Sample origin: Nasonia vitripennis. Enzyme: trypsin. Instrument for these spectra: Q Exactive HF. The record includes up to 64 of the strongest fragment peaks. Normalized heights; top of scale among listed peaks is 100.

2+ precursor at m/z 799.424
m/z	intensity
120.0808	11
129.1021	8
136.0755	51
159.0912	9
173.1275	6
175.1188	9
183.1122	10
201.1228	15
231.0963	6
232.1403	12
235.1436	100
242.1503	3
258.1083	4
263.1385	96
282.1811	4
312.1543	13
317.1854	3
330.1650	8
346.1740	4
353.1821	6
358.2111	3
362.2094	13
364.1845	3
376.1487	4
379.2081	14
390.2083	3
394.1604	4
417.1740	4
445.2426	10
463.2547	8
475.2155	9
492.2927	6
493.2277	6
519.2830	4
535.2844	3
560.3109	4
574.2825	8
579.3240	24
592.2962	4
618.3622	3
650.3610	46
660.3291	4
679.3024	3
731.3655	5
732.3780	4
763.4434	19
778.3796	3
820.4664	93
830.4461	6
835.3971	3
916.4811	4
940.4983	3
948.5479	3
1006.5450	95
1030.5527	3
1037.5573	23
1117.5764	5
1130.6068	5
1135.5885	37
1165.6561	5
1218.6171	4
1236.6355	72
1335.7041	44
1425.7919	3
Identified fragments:
| m/z | ion |
|---|---|
| 175.1188 | y1+ +R |
| 232.1403 | y2+ +G |
| 379.2081 | y3+ +F |
| 492.2927 | y4+ +L |
| 579.3240 | y5+ +S |
| 650.3610 | y6+ +A |
| 763.4434 | y7+ +I |
| 820.4664 | y8+ +G |
| 1006.5450 | y9+ +W |
| 1135.5885 | y10+ +E |
| 1236.6355 | y11+ +T |
| 1335.7041 | y12+ +V |
| 263.1385 | b2+ +YV |
| 362.2094 | b3+ +V |
| 463.2547 | b4+ +T |
| 592.2962 | b5+ +E |
| 778.3796 | b6+ +W |
| 835.3971 | b7+ +G |
| 1117.5764 | y10-H2O+ |
| 1218.6171 | y11-H2O+ |
| 445.2426 | b4-H2O+ |
| 574.2825 | b5-H2O+ |
| 235.1436 | a2+ |
| 173.1275 | internal VT-CO |
| 183.1122 | internal VT-H2O |
| 201.1228 | internal VT |
| 231.0963 | internal TE |
| 242.1503 | internal GIA |
| 312.1543 | internal VTE-H2O |
| 330.1650 | internal VTE |
| 417.1740 | internal TEW |
| 120.0808 | immonium F |
| 136.0755 | immonium Y |
| 159.0912 | immonium W |
Top hit: YVVTEWGIASLFGR - secure
Modified residues: none | Calculated mass: 1596.8300 Da | Intensity explained: 86% | Bond coverage: 12 of 13 | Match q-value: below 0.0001 | Source protein: Acetyl-CoA hydrolase (A0A7M7QU47) | Protein positions: 430-443 | Organism: Nasonia vitripennis | Order taken from the database: Y1-V2